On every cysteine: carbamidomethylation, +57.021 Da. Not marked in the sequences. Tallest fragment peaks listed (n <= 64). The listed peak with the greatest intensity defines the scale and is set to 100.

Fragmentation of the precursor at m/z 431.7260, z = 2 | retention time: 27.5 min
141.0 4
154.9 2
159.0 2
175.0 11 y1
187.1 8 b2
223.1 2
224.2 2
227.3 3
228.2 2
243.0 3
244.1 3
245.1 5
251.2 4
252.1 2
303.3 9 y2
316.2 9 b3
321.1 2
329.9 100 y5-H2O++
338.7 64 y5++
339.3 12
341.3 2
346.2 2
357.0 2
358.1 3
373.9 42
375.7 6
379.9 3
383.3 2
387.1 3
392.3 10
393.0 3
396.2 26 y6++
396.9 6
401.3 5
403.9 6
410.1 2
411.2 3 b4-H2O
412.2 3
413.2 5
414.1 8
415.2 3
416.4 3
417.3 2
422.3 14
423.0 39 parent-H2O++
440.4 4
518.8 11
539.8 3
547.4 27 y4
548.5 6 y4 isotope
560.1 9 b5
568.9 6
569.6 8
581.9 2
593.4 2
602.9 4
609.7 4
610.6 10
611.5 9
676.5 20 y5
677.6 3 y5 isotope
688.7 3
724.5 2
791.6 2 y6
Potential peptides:
#1 ADELMKR (prob. 95%)
Mass error: -0.5 ppm | Matched intensity: 57% | Bonds covered: 5 of 6 | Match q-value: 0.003 | Organism: Homo sapiens | Peptide ends: one end was not made by the enzyme

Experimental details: Sample organism: Homo sapiens. Recorded for this sample: genotype: G6PD site-specific acetyl-lysine K89; extract: in-gel trypsin digest of G6PD band. Protein digestion was performed with trypsin. Spectra were acquired by CID fragmentation; the instrument was LTQ Orbitrap. Fragment tolerance: 0.5 m/z.